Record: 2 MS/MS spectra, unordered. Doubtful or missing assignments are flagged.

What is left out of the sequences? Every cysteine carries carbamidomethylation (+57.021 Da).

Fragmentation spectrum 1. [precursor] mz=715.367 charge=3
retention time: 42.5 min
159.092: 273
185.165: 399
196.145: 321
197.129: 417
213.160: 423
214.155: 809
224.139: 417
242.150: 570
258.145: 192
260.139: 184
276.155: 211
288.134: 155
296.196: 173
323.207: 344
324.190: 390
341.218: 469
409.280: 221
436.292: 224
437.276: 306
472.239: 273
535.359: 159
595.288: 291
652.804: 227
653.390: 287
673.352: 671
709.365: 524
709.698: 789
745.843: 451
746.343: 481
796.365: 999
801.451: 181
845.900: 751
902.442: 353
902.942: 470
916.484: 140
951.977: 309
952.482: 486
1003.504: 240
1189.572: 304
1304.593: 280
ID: QLVIVTWDGESDKPSNVEK
ID confidence: more likely than not, 75%
Also possible: n/a
Observed mass: 2143.079 Da
Assignments: 159.092 Imm-W, 185.165 internal LV-CO, 213.160 internal LV, 214.155 a2, 224.139 b2-H2O, 242.150 b2, 258.145 y2-H2O, 260.139 internal TW-CO, 276.155 y2, 288.134 internal TW, 323.207 b3-H2O, 324.190 b3-NH3, 341.218 b3, 436.292 b4-H2O, 437.276 b4-NH3, 472.239 y4-NH3, 535.359 b5-H2O, 595.288 y11(2+), 652.804 y12(2+), 673.352 y6, 709.365 parent-H2O(3+), 709.698 parent-NH3(3+), 745.843 y13(2+), 746.343 y13(2+)+i, 796.365 y14(2+), 801.451 y7, 845.900 y15(2+), 902.442 y16(2+), 902.942 y16(2+)+i, 951.977 y17(2+), 952.482 y17(2+)+i, 1003.504 y9, 1189.572 y11, 1304.593 y12

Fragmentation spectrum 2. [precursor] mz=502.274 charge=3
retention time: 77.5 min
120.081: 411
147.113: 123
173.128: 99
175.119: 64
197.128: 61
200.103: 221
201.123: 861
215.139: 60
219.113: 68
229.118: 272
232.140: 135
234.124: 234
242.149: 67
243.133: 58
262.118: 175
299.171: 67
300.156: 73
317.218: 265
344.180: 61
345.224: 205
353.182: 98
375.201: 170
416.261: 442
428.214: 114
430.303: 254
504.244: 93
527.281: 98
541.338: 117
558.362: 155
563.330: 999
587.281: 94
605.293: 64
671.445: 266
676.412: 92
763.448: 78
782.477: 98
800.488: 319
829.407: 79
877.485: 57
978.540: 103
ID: DIAQVTNSLFALGR
ID confidence: more likely than not, 75%
Also possible: n/a
Observed mass: 1503.800 Da
Assignments: 120.081 Imm-F, 175.119 y1, 200.103 internal AQ, 201.123 a2, 219.113 internal FA, 229.118 b2, 232.140 y2, 242.149 internal ALG, 299.171 internal AQV, 300.156 b3, 345.224 y3, 416.261 y4, 428.214 b4, 527.281 b5, 563.330 y5, 676.412 y6, 763.448 y7, 829.407 b8, 877.485 y8, 978.540 y9

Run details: The sample derives from Psylliodes chrysocephalus. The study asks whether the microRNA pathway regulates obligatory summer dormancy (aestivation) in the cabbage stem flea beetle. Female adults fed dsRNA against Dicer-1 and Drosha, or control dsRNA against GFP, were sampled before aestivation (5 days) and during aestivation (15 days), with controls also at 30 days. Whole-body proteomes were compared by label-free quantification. Sample conditions: material: whole body, adult females (pool of 4). Digestion of the proteins employed trypsin. Fragmentation by HCD; spectra measured on Q Exactive.